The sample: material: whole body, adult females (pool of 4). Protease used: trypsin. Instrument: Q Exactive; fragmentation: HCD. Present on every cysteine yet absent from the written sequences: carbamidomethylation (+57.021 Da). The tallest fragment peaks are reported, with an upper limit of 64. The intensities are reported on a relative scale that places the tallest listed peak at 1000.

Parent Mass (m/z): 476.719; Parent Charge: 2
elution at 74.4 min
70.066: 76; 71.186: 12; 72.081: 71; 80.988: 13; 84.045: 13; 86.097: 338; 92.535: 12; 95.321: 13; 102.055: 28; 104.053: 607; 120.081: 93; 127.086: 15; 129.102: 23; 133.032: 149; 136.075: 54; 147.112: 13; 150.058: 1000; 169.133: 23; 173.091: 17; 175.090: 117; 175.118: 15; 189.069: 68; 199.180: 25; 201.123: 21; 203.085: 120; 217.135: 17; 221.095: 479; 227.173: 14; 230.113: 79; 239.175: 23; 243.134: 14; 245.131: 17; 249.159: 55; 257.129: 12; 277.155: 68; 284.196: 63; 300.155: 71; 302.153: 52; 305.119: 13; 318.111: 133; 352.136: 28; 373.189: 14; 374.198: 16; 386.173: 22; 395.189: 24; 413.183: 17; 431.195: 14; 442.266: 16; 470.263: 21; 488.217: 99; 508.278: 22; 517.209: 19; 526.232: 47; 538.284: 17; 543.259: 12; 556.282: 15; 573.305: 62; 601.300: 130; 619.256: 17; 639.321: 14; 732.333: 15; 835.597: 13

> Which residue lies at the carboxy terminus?
Residue: methionine (M).

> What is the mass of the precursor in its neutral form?
Subtract 1.00728 from the m/z and multiply the result by 2: 951.423 Da.

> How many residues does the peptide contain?
Peptide length = 9 residues.

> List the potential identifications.
MGELGLMAM
Posterior probability: 0.99

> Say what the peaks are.
150.058 y1 | 104.053 imm(M) | 221.095 y2 | 86.097 imm(L/I) | 318.111 b3 | 601.300 b6 | 203.085 y2-H2O | 488.217 b5 | 300.155 int(GEL) | 189.069 b2 | 284.196 int(LGL) | 573.305 a6 | 302.153 int(GLM) | 102.055 imm(E) | 352.136 y3 | 413.183 b4-H2O | 217.135 int(LM-CO) | 245.131 int(LM) | 373.189 int(GLMA) | 431.195 b4 | 243.134 int(EL) | 84.045 imm(E-H2O)

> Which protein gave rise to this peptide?
Short-chain specific acyl-CoA dehydrogenase, mitochondrial (PSYICH_LOCUS10428, A0A9P0GGQ0), residues 66 to 74.